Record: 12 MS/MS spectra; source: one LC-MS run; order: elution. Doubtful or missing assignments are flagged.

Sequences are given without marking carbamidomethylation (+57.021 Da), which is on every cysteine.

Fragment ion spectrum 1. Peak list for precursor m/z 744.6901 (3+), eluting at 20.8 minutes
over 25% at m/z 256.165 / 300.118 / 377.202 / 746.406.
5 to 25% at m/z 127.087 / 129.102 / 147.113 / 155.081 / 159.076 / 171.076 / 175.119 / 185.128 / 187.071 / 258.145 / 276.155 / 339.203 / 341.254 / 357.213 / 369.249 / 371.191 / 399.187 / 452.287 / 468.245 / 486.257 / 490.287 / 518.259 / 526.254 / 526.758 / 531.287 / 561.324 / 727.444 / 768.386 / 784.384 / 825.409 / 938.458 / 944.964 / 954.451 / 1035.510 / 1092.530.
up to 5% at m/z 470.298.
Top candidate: GETGP[Oxidation]AGRP[Oxidation]GEVGPP[Oxidation]GPP[Oxidation]GPAGEK
Match confidence: less likely, 35%
What each peak is:
* 300.118 = internal-P[Oxidation]GE
* 1092.530 = y12
* 1035.510 = y11
* 129.102 = y1-H2O
* 518.259 = y11++
* 147.113 = y1
* 938.458 = y10
* 187.071 = b2
* 399.187 = internal-P[Oxidation]GEV
* 768.386 = y8
* 159.076 = a2
* 276.155 = y2
* 825.409 = y9
* 258.145 = y2-H2O

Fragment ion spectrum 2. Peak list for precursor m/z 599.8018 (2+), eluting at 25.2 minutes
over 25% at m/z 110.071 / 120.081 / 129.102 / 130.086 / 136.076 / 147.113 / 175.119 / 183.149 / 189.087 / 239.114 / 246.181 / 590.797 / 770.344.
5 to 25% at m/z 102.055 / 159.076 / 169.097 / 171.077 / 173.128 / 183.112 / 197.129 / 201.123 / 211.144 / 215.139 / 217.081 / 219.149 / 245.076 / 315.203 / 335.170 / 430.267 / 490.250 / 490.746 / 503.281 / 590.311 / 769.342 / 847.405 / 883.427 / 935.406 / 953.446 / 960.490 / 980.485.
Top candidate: HTLN[Deamidated]Q[Deamidated]IDEVK
Match confidence: highly likely, 95%
What each peak is:
* 129.102 = y1-H2O
* 110.071 = immonium H
* 147.113 = y1
* 130.086 = y1-NH3
* 239.114 = b2
* 590.797 = prec-H2O++
* 246.181 = y2
* 490.250 = y4
* 102.055 = immonium E
* 960.490 = y8
* 847.405 = y7
* 935.406 = b8-H2O

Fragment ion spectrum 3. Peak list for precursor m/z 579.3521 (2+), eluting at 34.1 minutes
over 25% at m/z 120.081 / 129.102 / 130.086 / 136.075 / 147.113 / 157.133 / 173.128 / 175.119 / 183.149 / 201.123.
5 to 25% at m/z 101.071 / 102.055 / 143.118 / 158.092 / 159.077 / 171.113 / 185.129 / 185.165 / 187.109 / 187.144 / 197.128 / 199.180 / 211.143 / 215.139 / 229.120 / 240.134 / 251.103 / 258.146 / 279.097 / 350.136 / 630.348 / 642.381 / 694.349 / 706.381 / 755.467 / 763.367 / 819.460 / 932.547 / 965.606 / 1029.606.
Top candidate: KPIIGILM[Oxidation]Q[Deamidated]K
Match confidence: highly likely, 85%
What each peak is:
* 129.102 = y1-H2O
* 147.113 = y1
* 130.086 = y1-NH3
* 706.381 = y6
* 819.460 = y7
* 965.606 = y9-CH4SO
* 1029.606 = y9
* 642.381 = y6-CH4SO
* 258.146 = y2-H2O
* 755.467 = y7-CH4SO
* 932.547 = y8

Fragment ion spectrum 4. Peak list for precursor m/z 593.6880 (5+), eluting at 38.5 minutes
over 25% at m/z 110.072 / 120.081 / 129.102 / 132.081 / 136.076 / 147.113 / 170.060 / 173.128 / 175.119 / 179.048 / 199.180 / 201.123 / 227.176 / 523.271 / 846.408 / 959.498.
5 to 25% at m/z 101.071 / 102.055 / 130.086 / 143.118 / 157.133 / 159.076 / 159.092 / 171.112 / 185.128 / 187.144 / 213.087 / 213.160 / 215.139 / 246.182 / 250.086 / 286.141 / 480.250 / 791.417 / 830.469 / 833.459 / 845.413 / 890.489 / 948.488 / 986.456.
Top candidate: WERPFEVKDTEEEDFHVDQ[Deamidated]VTTVK
Match confidence: about even, 40%
Alternative assignments: WERPFEVKDTEEEDFHVDQVTTVK isolated at M+1, less likely, 15%
Either deamidation, or the instrument picked a heavier isotope.
What each peak is for the leading candidate:
* 129.102 = y1-H2O
* 120.081 = immonium F
* 147.113 = y1
* 110.072 = immonium H
* 130.086 = y1-NH3
* 159.092 = immonium W
* 791.417 = y7
* 102.055 = immonium E
* 890.489 = y8
* 246.182 = y2

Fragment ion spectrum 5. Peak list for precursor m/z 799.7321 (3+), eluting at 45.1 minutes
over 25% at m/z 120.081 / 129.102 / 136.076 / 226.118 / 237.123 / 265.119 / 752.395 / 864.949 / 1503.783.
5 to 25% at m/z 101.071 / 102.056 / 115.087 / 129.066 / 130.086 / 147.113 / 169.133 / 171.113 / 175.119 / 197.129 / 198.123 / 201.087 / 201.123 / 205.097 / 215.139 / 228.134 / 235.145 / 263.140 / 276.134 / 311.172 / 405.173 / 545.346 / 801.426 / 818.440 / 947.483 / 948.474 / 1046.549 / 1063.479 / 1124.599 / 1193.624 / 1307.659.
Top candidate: TYFGAEPQPVNFVEASDQ[Deamidated]IRK
Match confidence: highly likely, 95%
What each peak is:
* 237.123 = a2
* 120.081 = immonium F
* 136.076 = immonium Y
* 226.118 = internal-PQ
* 1503.783 = y13
* 265.119 = b2
* 129.102 = y1-H2O
* 752.395 = y13++
* 864.949 = y15++
* 947.483 = y8
* 147.113 = y1
* 205.097 = internal-FG
* 1307.659 = y11
* 101.071 = immonium Q
* 276.134 = internal-FGA
* 818.440 = y7
* 169.133 = internal-PV-CO
* 197.129 = internal-PV
* 1046.549 = y9
* 311.172 = internal-PVN
* 130.086 = y1-NH3
* 1193.624 = y10
* 198.123 = internal-PQ-CO
* 545.346 = y4
* 102.056 = immonium E
* 201.087 = internal-AE
* 129.066 = internal-GA

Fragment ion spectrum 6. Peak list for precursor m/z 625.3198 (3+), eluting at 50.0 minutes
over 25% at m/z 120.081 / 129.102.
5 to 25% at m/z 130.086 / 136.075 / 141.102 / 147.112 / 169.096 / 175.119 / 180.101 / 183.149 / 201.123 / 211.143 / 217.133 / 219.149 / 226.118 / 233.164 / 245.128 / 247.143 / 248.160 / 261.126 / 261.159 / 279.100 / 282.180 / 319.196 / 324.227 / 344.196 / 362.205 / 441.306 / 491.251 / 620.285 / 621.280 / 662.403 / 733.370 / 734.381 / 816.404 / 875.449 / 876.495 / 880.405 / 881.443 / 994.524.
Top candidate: FN[Deamidated]KPFVFLM[Oxidation]IEQ[Deamidated]NTK
Match confidence: highly likely, 85%
Alternative assignments: FN[Deamidated]KPFVFLM[Oxidation]IEQN[Deamidated]TK, less likely, 10%
The doubt is over which residue is modified.
What each peak is for the leading candidate:
* 120.081 = immonium F
* 129.102 = y1-H2O
* 734.381 = b6
* 733.370 = y6
* 620.285 = y5
* 881.443 = b7
* 245.128 = internal-PF
* 233.164 = internal-FL-CO
* 147.112 = y1
* 219.149 = internal-FV-CO
* 880.405 = y7
* 816.404 = y7-CH4SO
* 491.251 = y4
* 344.196 = y3-H2O
* 248.160 = y2
* 130.086 = y1-NH3
* 247.143 = internal-FV
* 261.159 = internal-FL
* 217.133 = internal-PF-CO
* 261.126 = internal-LM[Oxidation]
* 362.205 = y3
* 994.524 = b8

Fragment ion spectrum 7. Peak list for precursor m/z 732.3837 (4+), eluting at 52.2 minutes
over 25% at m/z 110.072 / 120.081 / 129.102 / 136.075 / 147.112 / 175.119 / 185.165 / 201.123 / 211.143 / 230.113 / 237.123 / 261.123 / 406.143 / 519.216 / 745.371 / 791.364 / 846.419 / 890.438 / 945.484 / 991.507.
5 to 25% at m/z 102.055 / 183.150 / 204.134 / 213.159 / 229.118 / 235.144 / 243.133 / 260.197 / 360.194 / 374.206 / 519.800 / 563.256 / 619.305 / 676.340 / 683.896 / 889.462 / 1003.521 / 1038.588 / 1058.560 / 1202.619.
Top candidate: LPPFTRPPLMSQAATNTVIVTNSENAR isolated at M+1
Match confidence: less likely, 30%
Alternative assignments: LPPFTRPPLMSQAATN[Deamidated]TVIVTNSENAR, less likely, 25%; LPPFTRPPLMSQ[Deamidated]AATNTVIVTNSENAR, less likely, 25%
What each peak is for the leading candidate:
* 745.371 = y14++
* 120.081 = immonium F
* 890.438 = y8
* 791.364 = y7
* 211.143 = b2
* 175.119 = y1
* 102.055 = immonium E
* 183.150 = a2
* 360.194 = y3
* 1003.521 = y9

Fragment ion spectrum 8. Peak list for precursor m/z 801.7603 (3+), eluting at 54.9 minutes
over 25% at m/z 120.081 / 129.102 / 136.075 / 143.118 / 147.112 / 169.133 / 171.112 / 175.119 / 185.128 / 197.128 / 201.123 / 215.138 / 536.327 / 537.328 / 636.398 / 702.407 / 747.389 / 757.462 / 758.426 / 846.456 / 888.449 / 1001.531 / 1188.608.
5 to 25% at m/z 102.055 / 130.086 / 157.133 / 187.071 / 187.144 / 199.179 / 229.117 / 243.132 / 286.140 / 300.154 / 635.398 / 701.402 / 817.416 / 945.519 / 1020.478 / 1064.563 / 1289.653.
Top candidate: not identified

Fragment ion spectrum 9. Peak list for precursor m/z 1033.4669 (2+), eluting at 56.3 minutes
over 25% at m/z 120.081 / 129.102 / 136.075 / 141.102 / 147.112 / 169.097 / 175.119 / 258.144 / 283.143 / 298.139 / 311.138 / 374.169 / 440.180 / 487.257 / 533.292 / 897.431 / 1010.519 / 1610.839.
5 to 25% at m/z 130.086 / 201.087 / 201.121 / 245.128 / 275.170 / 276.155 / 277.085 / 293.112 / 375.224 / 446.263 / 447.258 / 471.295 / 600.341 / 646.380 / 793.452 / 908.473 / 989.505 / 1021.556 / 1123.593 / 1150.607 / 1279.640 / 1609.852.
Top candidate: FYQ[Deamidated]AEM[Oxidation]EELDFISAVEK
Match confidence: almost certain, 99%
What each peak is:
* 283.143 = a2
* 120.081 = immonium F
* 136.075 = immonium Y
* 311.138 = b2
* 533.292 = y5
* 129.102 = y1-H2O
* 147.112 = y1
* 440.180 = b3
* 258.144 = y2-H2O
* 908.473 = y8
* 276.155 = y2
* 277.085 = internal-EM[Oxidation]
* 1021.556 = y9
* 201.087 = internal-Q[Deamidated]A
* 793.452 = y7
* 1279.640 = y11
* 1150.607 = y10
* 293.112 = internal-YQ[Deamidated]
* 375.224 = y3
* 646.380 = y6
* 446.263 = y4
* 130.086 = y1-NH3
* 201.121 = internal-IS

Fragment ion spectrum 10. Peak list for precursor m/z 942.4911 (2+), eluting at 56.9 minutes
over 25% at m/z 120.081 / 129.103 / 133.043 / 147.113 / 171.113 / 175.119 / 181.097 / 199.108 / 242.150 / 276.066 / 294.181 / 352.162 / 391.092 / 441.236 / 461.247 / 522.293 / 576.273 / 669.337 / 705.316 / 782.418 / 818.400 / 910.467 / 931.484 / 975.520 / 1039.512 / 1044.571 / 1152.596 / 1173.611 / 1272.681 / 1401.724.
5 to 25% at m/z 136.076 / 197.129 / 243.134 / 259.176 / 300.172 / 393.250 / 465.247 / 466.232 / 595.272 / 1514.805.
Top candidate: LGACNNTLKQLM[Oxidation]EVFK isolated at M+2
Match confidence: highly likely, 95%
What each peak is:
* 294.181 = y2
* 171.113 = b2
* 133.043 = immonium C(cam)
* 120.081 = immonium F
* 147.113 = y1
* 129.103 = y1-H2O
* 782.418 = y6
* 522.293 = y4
* 242.150 = b3
* 910.467 = y7
* 393.250 = y3

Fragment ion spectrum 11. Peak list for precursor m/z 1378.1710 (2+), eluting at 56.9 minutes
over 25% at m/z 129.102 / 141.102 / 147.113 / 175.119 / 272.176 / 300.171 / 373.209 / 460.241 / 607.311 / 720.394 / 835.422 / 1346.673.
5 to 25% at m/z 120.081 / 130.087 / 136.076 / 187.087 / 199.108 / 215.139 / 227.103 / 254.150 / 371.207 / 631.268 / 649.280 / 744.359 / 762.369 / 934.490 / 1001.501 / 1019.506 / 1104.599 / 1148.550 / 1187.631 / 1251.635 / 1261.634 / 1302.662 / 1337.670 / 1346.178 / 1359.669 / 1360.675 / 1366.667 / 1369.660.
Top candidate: IEDGFSLKEQ[Deamidated]LQDM[Oxidation]GLVDLFSPEK
Match confidence: almost certain, 99%
What each peak is:
* 373.209 = y3
* 460.241 = y4
* 1346.673 = prec-CH4SO++ isotope
* 720.394 = y6
* 129.102 = y1-H2O
* 835.422 = y7
* 607.311 = y5
* 147.113 = y1
* 120.081 = immonium F
* 1346.178 = prec-CH4SO++
* 1148.550 = b10
* 1019.506 = b9
* 227.103 = internal-PE
* 1251.635 = y11
* 1187.631 = y11-CH4SO
* 934.490 = y8
* 1104.599 = y10
* 1366.667 = y12
* 1302.662 = y12-CH4SO
* 649.280 = b6
* 762.369 = b7
* 1369.660 = prec-NH3++
* 631.268 = b6-H2O
* 1261.634 = b11
* 215.139 = a2
* 1001.501 = b9-H2O
* 130.087 = y1-NH3
* 744.359 = b7-H2O
* 199.108 = internal-PE-CO

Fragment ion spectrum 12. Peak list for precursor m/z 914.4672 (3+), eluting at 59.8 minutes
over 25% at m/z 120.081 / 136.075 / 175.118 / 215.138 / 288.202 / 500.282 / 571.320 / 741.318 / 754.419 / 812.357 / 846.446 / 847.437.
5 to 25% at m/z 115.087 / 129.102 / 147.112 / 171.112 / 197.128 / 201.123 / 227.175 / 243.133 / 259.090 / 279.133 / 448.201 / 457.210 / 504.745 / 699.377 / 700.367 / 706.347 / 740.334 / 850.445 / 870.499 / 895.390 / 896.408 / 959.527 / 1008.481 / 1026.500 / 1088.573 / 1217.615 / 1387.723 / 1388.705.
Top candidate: HQ[Deamidated]M[Oxidation]DLVATLSQLGLQ[Deamidated]ELFQAPDLR
Match confidence: highly likely, 90%
What each peak is:
* 288.202 = y2
* 120.081 = immonium F
* 500.282 = y4
* 571.320 = y5
* 175.118 = y1
* 846.446 = y7
* 741.318 = b6
* 215.138 = internal-TL
* 812.357 = b7
* 699.377 = y6
* 1387.723 = y12
* 895.390 = b8-H2O
* 504.745 = b9-H2O++
* 1217.615 = y10
* 1088.573 = y9
* 959.527 = y8
* 448.201 = b8-H2O++
* 201.123 = internal-LS
* 197.128 = internal-TL-H2O
* 243.133 = internal-LQ[Deamidated]
* 706.347 = b13++
* 259.090 = internal-Q[Deamidated]E
* 171.112 = internal-VA
* 1026.500 = b9
* 1008.481 = b9-H2O
* 457.210 = b8++

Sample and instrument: Biological source: Homo sapiens. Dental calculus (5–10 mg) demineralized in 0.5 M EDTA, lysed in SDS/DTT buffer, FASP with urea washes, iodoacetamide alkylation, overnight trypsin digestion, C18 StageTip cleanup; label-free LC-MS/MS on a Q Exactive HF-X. Sample details: material: dental calculus; extract: EDTA demineralization, FASP tryptic digest. Proteolysis was carried out with trypsin.